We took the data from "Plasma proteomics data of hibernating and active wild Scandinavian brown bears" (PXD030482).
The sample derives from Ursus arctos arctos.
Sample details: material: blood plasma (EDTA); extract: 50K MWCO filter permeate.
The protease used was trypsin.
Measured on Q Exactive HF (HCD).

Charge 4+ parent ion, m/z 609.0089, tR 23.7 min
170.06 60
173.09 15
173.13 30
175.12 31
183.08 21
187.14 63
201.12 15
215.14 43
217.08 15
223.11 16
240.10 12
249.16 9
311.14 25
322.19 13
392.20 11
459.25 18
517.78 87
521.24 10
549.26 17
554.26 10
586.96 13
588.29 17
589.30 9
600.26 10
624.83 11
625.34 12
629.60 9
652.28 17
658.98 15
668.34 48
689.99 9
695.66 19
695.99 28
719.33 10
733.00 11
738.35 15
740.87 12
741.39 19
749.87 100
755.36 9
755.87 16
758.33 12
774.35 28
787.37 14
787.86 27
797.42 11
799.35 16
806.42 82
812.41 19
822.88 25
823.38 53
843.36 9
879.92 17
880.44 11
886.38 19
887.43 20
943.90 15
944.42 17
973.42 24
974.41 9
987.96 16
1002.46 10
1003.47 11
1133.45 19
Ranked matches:
1. WC[Carbamidomethyl]TVSNHEASKC[Carbamidomethyl]SSFMENMK 0.90
Modified residues: carbamidomethylation on C2 and carbamidomethylation on C12 | Elemental formula: C100H153N29O34S4 | Calculated monoisotopic mass: 2432.0018 Da | Intensity explained: 11% | Order taken from the database: W1-V4, S5-N6, H7-K11, N18-K20
Identified fragments: y3 at 392.20; y4 at 521.24; y16 3+ at 629.60; y5 at 652.28; y6 at 799.35; y14 2+ at 843.36; y7 at 886.38; y16 2+ at 943.90; y8 at 973.42; y9 at 1133.45